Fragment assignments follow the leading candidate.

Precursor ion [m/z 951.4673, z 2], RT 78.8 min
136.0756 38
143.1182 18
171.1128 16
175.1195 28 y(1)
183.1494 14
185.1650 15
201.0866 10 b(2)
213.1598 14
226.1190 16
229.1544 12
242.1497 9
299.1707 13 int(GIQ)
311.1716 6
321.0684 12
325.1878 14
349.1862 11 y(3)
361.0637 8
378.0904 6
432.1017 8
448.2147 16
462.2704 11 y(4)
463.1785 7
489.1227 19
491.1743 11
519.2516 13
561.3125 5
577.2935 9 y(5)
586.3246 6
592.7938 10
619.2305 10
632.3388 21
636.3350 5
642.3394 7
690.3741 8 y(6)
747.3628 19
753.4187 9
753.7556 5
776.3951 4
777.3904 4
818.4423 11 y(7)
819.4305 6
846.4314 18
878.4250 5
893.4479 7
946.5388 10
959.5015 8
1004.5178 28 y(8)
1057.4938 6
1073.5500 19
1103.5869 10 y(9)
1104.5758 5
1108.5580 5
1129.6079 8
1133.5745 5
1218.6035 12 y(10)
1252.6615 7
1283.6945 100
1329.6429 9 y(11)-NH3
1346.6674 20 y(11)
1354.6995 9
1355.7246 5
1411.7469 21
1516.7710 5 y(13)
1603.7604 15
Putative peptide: AEANGIQDVWQLDLSSR
Estimated confidence: near certain
PTMs: none; Chemical formula: C81H128N24O29; Mass error: -4.1 ppm; Matched intensity: 23%; Organism: Mus musculus; Order not fixed by the main ion series: A1-E2, A3-N4, G5-I6

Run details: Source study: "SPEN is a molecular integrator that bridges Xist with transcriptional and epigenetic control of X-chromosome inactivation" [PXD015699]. The sample was taken from Mus musculus. Sample conditions: material: nuclear extract; extract: GFP-trap immunoprecipitate. Cleaved with trypsin. Spectra from Q Exactive HF-X, fragmentation method HCD.